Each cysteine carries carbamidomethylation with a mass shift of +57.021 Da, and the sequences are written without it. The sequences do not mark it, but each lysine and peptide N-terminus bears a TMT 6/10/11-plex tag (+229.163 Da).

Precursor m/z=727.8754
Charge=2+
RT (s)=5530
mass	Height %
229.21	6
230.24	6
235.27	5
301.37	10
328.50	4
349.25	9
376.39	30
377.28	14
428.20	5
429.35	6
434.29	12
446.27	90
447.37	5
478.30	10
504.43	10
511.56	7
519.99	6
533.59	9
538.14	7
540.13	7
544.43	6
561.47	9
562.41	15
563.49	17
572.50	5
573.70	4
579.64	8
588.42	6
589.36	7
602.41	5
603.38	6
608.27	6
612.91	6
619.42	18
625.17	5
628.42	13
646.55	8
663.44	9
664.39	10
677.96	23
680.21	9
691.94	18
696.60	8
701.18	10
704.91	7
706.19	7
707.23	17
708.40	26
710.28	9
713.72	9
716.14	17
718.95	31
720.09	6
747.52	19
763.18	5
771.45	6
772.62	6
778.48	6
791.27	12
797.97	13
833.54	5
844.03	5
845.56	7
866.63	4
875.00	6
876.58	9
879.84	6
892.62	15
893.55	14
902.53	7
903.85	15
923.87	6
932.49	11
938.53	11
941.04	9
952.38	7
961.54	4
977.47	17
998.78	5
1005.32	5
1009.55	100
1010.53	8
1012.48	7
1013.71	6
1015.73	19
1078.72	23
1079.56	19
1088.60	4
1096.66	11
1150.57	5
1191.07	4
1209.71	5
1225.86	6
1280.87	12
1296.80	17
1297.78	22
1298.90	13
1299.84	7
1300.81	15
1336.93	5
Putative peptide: FTTEWDSLAR
Estimated confidence: firm
Modifications: only the fixed ones
Chemical formula: C63[13C]4H100N15[15N]O20
Calculated monoisotopic mass: 1453.7404 Da
Precursor mass error: -2.9 ppm
Bonds covered: 6 of 9
Source protein: Nesprin-1 (Syne1, Q6ZWR6)
Species: Mus musculus
Observed mass: 1453.736 Da
Explained peaks:
  446.27 y(4)
  747.52 y(6)
  977.47 y(8)
  377.28 b(1)
  478.30 b(2)
  708.40 b(4)
  1009.55 b(6)
  1096.66 b(7)
  1209.71 b(8)
  229.21 y(2)-17
  428.20 y(4)-18
  429.35 y(4)-17
  349.25 a(1)
  561.47 y(5) or b(3)-18
  876.58 y(7) or b(5)-18
  718.95 precursor-18^2
  447.37 y(4) M+1
  1010.53 b(6) M+1

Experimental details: Species of origin: Mus musculus. The digesting enzyme was trypsin. Instrument = Orbitrap Fusion; fragmentation = CID. Expect fragment mass errors of up to 0.5 m/z.